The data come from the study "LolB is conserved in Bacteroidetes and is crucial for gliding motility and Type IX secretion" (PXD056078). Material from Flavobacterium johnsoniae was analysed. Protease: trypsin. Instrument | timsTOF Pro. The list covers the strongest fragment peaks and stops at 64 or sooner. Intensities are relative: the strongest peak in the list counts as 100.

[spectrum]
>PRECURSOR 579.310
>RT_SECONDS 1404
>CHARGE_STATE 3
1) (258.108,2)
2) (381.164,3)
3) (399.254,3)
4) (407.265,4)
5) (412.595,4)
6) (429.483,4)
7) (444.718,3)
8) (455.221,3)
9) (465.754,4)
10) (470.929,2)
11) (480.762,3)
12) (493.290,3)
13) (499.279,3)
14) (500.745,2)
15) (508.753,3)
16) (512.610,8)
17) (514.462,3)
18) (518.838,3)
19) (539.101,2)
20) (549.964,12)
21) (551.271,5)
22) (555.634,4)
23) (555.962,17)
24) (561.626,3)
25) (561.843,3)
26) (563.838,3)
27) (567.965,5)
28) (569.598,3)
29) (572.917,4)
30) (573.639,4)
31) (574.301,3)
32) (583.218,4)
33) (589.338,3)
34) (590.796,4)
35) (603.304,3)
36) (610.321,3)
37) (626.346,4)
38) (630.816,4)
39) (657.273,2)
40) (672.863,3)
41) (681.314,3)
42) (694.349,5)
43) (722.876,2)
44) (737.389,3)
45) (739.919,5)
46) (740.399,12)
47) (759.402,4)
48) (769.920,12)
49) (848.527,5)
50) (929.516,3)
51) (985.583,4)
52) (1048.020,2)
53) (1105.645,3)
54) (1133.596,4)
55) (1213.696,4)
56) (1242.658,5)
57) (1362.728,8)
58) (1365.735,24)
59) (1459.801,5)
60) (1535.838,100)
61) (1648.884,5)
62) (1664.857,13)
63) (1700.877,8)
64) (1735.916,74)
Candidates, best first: {"AEGINEHHKIEAIFK": "firm, 99%"}
Modified residues: none | Theoretical neutral mass: 1734.9053 Da | Bond coverage: 9 of 14 | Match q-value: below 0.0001 | Source protein: Histidine biosynthesis bifunctional protein HisB (hisB, A0A1M5SSA1) | Position in protein: 338-352 | Organism: Flavobacterium johnsoniae | Observed mass: 1734.908 Da | Stretches of unproven order: E6-H7, I10-A12, I13-K15
Identified fragments:
ion	m/z
b3	258.11
y3	407.27
y8^2+	493.29
b9^2+	508.75
y14^3+	555.63
precursor-NH3^3+	573.64
y5-H2O	589.34
y10^2+	626.35
y12^2+	739.92
y13-H2O^2+	759.40
y7	848.53
y8	985.58
y11	1365.74
y13	1535.84
y14	1664.86
precursor	1735.92